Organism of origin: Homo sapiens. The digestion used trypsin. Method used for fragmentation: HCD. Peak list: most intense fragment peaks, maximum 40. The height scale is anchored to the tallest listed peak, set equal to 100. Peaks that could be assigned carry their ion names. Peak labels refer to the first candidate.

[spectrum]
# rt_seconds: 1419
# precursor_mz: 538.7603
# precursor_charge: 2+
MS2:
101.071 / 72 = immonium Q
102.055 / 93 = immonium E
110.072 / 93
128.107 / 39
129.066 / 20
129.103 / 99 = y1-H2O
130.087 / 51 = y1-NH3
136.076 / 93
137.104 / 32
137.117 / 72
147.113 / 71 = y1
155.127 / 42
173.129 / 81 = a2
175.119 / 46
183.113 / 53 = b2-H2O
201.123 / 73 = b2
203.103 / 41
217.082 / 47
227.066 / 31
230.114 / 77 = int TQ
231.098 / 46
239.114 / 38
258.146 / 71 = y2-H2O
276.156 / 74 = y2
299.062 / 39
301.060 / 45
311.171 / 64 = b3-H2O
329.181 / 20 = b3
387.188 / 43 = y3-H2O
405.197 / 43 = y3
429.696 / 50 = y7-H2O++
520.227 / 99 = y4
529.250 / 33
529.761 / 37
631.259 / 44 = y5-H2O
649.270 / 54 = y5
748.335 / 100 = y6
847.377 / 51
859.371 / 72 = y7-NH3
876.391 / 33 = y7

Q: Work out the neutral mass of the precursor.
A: 1075.506 Da, i.e. (m/z − 1.00728) × 2.

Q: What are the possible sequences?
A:
#1 VTQVEN(deam)EEK: 0.99